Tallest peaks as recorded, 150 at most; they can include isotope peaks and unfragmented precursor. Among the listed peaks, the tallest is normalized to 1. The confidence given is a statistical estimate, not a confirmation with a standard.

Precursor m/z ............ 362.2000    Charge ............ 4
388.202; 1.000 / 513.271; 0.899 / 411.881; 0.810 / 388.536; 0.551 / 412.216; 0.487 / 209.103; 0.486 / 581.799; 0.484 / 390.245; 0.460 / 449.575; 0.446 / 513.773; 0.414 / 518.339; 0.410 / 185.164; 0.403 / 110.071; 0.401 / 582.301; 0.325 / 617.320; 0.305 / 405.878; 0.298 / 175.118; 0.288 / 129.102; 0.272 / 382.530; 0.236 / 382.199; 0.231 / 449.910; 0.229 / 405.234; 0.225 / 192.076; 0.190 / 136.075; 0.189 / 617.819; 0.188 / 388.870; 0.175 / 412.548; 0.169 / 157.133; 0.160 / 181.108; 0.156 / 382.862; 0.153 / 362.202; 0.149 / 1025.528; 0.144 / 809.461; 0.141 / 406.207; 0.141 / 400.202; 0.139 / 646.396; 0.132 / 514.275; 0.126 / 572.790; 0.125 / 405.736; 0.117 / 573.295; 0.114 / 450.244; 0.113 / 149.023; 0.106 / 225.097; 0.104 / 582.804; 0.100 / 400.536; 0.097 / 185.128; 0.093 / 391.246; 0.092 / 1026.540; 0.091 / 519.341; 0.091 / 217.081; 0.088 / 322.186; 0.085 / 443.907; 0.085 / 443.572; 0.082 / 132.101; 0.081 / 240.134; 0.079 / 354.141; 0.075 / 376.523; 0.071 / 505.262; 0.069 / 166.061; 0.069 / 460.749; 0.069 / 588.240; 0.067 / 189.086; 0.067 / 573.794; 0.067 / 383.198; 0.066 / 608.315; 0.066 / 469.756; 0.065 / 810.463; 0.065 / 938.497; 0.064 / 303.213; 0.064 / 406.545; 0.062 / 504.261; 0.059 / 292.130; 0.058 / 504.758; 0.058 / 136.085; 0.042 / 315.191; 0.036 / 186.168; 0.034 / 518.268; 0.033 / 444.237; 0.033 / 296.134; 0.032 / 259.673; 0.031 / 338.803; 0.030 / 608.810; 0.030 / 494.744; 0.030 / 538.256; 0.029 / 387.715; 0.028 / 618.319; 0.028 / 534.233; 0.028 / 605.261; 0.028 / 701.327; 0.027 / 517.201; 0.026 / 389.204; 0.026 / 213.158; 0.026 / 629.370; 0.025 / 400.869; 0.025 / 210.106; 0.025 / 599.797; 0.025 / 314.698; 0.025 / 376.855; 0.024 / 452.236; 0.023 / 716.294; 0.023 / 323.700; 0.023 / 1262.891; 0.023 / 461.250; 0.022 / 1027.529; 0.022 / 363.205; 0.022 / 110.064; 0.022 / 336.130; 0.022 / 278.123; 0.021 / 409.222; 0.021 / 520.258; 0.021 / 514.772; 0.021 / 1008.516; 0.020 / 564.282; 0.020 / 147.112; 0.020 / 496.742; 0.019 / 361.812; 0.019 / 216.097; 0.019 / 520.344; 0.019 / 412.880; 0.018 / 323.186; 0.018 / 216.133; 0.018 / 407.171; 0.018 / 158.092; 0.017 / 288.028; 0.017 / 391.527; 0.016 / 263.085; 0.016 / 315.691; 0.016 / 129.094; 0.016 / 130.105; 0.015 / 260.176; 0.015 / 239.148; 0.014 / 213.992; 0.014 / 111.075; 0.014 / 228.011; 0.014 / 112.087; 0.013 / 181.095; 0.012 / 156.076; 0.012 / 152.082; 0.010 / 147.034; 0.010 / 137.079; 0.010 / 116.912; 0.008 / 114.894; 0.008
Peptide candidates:
  VIAHSEYQKSKR (99%)
Matched intensity: 79% | Protein: 5-formyltetrahydrofolate cyclo-ligase (MTHFS, P49914) | Protein's organism: Homo sapiens | Precursor neutral mass: 1444.771 Da | Order not fixed by the main ion series: none
Fragment matches:
- 110.071: imm. H
- 111.075: imm. H isotope
- 112.087: imm. R-NH3
- 136.075: imm. Y
- 137.079: imm. Y isotope
- 157.133: int. IA-CO
- 158.092: y1-NH3
- 175.118: y1
- 181.108: int. AH-CO
- 185.128: int. IA
- 185.164: a2
- 186.168: a2 isotope
- 189.086: int. SE-CO
- 209.103: int. AH
- 210.106: int. AH isotope
- 213.158: b2
- 216.133: int. KS
- 217.081: int. SE
- 225.097: int. HS
- 259.673: y4 2+
- 260.176: y4 2+ isotope
- 278.123: int. AHS-H2O
- 292.130: int. YQ
- 296.134: int. AHS
- 303.213: y2
- 314.698: y5-H2O 2+
- 315.191: y5-NH3 2+
- 315.691: y5-NH3 2+ isotope
- 322.186: int. IAH
- 323.186: int. IAH isotope
- 323.700: y5 2+
- 336.130: int. HSE-H2O
- 354.141: int. HSE
- 362.202: prec 4+
- 388.202: y9 3+
- 388.536: y9 3+ isotope
- 388.870: y9 3+ 2nd isotope
- 389.204: y9 3+ 3rd isotope
- 390.245: y3
- 391.246: y3 isotope
- 405.234: y6 2+
- 405.736: y6 2+ isotope
- 411.881: y10 3+
- 412.216: y10 3+ isotope
- 412.548: y10 3+ 2nd isotope
- 412.880: y10 3+ 3rd isotope
- 449.575: y11 3+
- 449.910: y11 3+ isotope
- 450.244: y11 3+ 2nd isotope
- 460.749: y7-H2O 2+
- 461.250: y7-H2O 2+ isotope
- 469.756: y7 2+
- 504.261: y8-H2O 2+
- 504.758: y8-H2O 2+ isotope
- 505.262: y8-H2O 2+ 2nd isotope
- 513.271: y8 2+
- 513.773: y8 2+ isotope
- 514.275: y8 2+ 2nd isotope
- 514.772: y8 2+ 3rd isotope
- 517.201: int. HSEY
- 518.339: y4
- 519.341: y4 isotope
- 520.258: b9-NH3 2+
- 520.344: y4 2nd isotope
- 572.790: y9-H2O 2+
- 573.295: y9-H2O 2+ isotope
- 573.794: y9-H2O 2+ 2nd isotope
- 581.799: y9 2+
- 582.301: y9 2+ isotope
- 582.804: y9 2+ 2nd isotope
- 608.315: y10-H2O 2+
- 617.320: y10 2+
- 617.819: y10 2+ isotope
- 618.319: y10 2+ 2nd isotope
- 629.370: y5-NH3
- 646.396: y5
- 809.461: y6
- 810.463: y6 isotope
- 938.497: y7
- 1008.516: y8-NH3
- 1025.528: y8

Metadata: The biological material was derived from Homo sapiens. Cleaved with trypsin. Note that fragmentation was by HCD.